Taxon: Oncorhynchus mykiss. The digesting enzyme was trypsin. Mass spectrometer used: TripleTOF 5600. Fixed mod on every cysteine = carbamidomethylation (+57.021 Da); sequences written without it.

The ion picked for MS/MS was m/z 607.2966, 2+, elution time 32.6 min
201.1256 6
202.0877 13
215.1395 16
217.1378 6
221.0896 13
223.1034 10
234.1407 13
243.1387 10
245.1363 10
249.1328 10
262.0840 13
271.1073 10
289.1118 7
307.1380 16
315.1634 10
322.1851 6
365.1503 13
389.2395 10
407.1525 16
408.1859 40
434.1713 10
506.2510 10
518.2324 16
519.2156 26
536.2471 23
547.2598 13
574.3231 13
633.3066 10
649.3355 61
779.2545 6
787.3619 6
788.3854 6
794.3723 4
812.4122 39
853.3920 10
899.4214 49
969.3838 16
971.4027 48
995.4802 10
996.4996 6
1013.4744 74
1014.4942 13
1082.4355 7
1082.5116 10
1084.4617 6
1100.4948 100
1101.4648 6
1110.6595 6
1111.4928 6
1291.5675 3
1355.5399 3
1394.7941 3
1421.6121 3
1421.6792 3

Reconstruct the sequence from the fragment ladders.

The 2+ precursor at m/z 607.2966 corresponds to a neutral mass of 1212.579 Da.

y ladder, read from the C-terminal end, beginning with water plus a proton (19.018):
y2 307.1380: +288.1202 = a gap (could be C(+57.02) + K, in either order)
y3 408.1859: +101.0479 = T
y4 536.2471: +128.0612 = Q
y5 649.3355: +113.0884 = L/I
y6 812.4122: +163.0767 = Y
y8 1013.4744: +201.0622 = a gap (could be N + S, in either order)
y9 1100.4948: +87.0204 = S
Delta mass, final y ion to intact peptide (MH+): 113.09 = L/I

b ladder, starting at 1.007 for a proton, read from the N-terminus:
b2 201.1256: +200.1183 = a gap (could be L/I + S, or T + V, in either order)
b3 315.1634: +114.0378 = N

Across the two ladders, b 315.1634 to the complement of y 812.4122: 87.02 = S

Putting the steps together: LSNSYLQT[288.1202 Da]. This is not a full sequence. Leu and Ile weigh the same, so both are written L.

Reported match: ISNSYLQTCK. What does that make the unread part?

288.1202 Da is C[Carbamidomethyl]K, whose residues add up to 288.126.
The peptide's calculated mass is 1212.581 Da.

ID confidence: secure, 99%
Matched peaks:
201.1256 → b2
262.0840 → internal TC
289.1118 → internal SNS
307.1380 → y2
315.1634 → b3
408.1859 → y3
518.2324 → y4-H2O
519.2156 → y4-NH3
536.2471 → y4
547.2598 → b5-H2O
649.3355 → y5
788.3854 → b7-H2O
794.3723 → y6-H2O
812.4122 → y6
899.4214 → y7
995.4802 → y8-H2O
1013.4744 → y8
1082.5116 → y9-H2O
1100.4948 → y9